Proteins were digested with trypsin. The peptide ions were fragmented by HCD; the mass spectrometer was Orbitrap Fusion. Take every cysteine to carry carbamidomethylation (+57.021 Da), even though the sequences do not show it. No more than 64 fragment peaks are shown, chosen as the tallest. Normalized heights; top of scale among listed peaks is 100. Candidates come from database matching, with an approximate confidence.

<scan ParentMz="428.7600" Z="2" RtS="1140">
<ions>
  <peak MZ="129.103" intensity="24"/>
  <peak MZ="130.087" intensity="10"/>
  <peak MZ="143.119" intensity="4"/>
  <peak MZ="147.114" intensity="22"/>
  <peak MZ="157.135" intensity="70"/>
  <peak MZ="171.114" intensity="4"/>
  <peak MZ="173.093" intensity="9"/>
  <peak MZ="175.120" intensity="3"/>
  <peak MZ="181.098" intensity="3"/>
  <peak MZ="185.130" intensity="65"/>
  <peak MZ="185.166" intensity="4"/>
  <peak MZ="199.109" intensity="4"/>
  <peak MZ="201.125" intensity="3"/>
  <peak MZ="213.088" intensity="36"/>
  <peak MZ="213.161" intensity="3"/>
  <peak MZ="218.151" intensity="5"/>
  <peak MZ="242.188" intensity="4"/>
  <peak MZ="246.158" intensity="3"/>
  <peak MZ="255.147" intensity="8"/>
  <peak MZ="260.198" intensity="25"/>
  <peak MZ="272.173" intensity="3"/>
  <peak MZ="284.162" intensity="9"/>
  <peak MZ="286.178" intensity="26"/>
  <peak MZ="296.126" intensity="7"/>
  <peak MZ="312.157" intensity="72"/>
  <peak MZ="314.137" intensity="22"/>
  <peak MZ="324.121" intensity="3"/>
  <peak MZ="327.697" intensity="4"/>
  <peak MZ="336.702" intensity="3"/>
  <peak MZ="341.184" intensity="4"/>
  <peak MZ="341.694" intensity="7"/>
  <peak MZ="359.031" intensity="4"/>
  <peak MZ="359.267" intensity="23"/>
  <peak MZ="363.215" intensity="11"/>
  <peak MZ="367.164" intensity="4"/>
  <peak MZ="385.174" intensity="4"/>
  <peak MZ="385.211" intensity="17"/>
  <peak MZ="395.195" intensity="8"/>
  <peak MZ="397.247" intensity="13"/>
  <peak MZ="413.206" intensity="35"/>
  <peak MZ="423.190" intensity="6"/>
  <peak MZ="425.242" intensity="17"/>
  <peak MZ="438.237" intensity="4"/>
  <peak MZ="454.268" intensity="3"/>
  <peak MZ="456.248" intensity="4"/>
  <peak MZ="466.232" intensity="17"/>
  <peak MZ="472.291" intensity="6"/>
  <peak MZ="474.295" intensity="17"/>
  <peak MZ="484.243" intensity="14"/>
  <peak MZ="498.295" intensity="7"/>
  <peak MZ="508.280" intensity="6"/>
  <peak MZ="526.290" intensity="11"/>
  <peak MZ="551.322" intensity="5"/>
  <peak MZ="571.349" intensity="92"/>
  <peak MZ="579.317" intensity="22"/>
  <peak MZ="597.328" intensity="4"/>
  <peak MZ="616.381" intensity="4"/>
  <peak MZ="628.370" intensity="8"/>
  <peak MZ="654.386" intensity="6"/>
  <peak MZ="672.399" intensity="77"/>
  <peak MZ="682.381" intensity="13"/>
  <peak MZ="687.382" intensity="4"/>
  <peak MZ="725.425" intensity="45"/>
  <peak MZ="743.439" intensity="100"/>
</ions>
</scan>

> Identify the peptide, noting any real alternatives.
IATPDVIK (99%)

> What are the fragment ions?
y1-H2O (129.10); y1-NH3 (130.09); y1 (147.11); a2 (157.14); int TP-CO (171.11); int AT (173.09); int TP-H2O (181.10); b2 (185.13); int VI-CO (185.17); int TP (199.11); int PD (213.09); int VI (213.16); y2-H2O (242.19); y2 (260.20); b3 (286.18); int TPD-H2O (296.13); int PDV (312.16); int TPD (314.14); y6-H2O(2+) (327.70); y6(2+) (336.70); y3 (359.27); y7-H2O(2+) (363.22); int ATPD (385.17); int TPDV (413.21); int PDVI (425.24); y4 (474.30); y5 (571.35); b6-H2O (579.32); b6 (597.33); y6-H2O (654.39); y6 (672.40); y7-H2O (725.43); y7 (743.44)

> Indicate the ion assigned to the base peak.
The peak at m/z 743.439 belongs to y7, i.e. the last 7 residues (ATPDVIK), charge 1+.

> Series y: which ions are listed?
y1, y2, y3, y4, y5, y6 and y7.